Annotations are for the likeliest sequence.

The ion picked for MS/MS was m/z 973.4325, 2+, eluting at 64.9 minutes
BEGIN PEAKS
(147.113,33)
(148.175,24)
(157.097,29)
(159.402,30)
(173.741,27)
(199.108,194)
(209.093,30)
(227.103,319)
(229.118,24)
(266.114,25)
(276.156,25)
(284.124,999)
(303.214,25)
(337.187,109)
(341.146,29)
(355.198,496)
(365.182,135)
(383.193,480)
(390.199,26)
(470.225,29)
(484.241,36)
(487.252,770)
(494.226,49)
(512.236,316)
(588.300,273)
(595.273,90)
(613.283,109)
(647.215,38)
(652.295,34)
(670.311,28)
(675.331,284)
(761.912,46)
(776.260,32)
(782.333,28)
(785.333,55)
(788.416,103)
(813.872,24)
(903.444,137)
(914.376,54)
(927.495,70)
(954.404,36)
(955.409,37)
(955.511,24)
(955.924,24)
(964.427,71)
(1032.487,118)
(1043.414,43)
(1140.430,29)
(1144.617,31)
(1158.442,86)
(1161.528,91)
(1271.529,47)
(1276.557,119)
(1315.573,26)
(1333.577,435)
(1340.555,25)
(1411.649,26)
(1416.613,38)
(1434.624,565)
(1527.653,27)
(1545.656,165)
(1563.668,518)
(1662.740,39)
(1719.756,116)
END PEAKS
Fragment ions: y1 = 147.11; y2 = 276.16; y3 = 390.20; y4 = 487.25; y5 = 588.30; y6 = 675.33; y7 = 788.42; y8 = 903.44; y9 = 1032.49; y10 = 1161.53; y11 = 1276.56; y12 = 1333.58; y13 = 1434.62; y14 = 1563.67; y14(2+) = 782.33; y15 = 1662.74; y16 = 1719.76; b2 = 227.10; b3 = 284.12; b4 = 383.19; b5 = 512.24; b6 = 613.28; b7 = 670.31; b8 = 785.33; b9 = 914.38; b10 = 1043.41; b11 = 1158.44; b12 = 1271.53; y4-17 = 470.23; y12-18 = 1315.57; y13-18 = 1416.61; y14-18 = 1545.66; b2-18 = 209.09; b3-18 = 266.11; b4-18 = 365.18; b5-18 = 494.23; b6-18 = 595.27; b7-18 = 652.30; b11-18 = 1140.43; b13-18 = 1340.56; a2 = 199.11; a4 = 355.20; a5 = 484.24; precursor-18(2+) = 964.43; internal GV = 157.10; internal VE = 229.12; internal PNE = 341.15
Peptide matches: {"(+26.02)-EAGVETGDEEDLSTPNEK": "75%", "none of these": "25%"}
Precursor neutral mass: 1944.850 Da

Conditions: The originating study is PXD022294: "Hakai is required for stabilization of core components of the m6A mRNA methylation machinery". Taxon: Drosophila melanogaster. Experimental condition: strain: S2R+; material: cells; silac mix: Hakai knockdown (heavy) vs lacZ control knockdown (light), forward. Proteolysis was carried out with trypsin. Mass spectrometer: Q Exactive Plus. Fragmentation method: HCD.